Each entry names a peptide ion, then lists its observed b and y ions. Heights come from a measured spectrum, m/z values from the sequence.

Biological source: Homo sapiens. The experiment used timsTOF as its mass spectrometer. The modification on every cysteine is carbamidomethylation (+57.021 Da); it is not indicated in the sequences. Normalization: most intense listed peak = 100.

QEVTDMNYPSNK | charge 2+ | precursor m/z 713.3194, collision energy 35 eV
348.188 74 y3
445.241 89 y4
608.304 100 y5
853.387 37 y7
968.414 40 y8
1069.462 34 y9

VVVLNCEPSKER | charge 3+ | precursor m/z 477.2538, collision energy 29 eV
373.196 25 y6^2
411.297 45 b4
453.211 76 y7^2
510.232 52 y8^2
519.289 38 y4
566.774 72 y9^2
616.309 48 y10^2
616.341 97 y5
665.843 100 y11^2
745.384 28 y6
905.415 50 y7
1019.457 60 y8
1132.542 46 y9

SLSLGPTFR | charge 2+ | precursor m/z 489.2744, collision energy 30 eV
520.288 76 y4
577.309 100 y5
656.361 39 b7
690.393 74 y6
777.425 40 y7

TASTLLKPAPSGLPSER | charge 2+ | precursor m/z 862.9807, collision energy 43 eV
474.256 100 b5
488.246 69 y4
587.340 88 b6
715.435 61 b7
842.437 81 y8
913.474 93 y9
1010.527 36 y10
1138.621 15 y11

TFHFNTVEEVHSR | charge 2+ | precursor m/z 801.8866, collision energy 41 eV
386.182 100 b3
533.251 62 b4
647.294 74 b5
756.363 43 y6
847.410 45 b7
855.432 46 y7
1070.522 64 y9
1217.591 51 y10

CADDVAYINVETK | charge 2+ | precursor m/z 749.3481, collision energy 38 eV
347.102 71 b3
377.203 18 y3
462.129 70 b4
476.271 46 y4
561.197 43 b5
590.314 100 y5
632.234 55 b6
703.398 33 y6
866.462 91 y7
937.499 43 y8
1036.567 67 y9
1151.594 85 y10
1266.621 45 y11

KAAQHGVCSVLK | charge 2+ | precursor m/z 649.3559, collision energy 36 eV
260.197 46 y2
359.265 64 y3
536.294 47 b5
606.328 34 y5
692.384 48 b7
705.396 24 y6
762.418 87 y7
852.414 53 b8
899.477 100 y8
939.447 71 b9
1027.535 38 y9
1038.515 76 b10
1098.572 38 y10
1151.599 32 b11
1169.609 39 y11

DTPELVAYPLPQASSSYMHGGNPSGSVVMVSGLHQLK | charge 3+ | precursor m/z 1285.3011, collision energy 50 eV
443.177 75 b4
556.261 75 b5
655.330 47 b6
726.367 60 b7
881.520 8 y8
889.430 100 b8
1101.512 58 b21^2
1483.237 56 y29^2
1564.768 42 y30^2

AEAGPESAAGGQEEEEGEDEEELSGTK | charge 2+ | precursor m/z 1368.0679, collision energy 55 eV
392.214 66 y4
642.273 100 b7
713.310 66 b8
763.383 73 y7
784.347 74 b9
841.369 41 b10
892.426 57 y8
1284.534 92 b14
1322.559 30 y12
1413.576 29 b15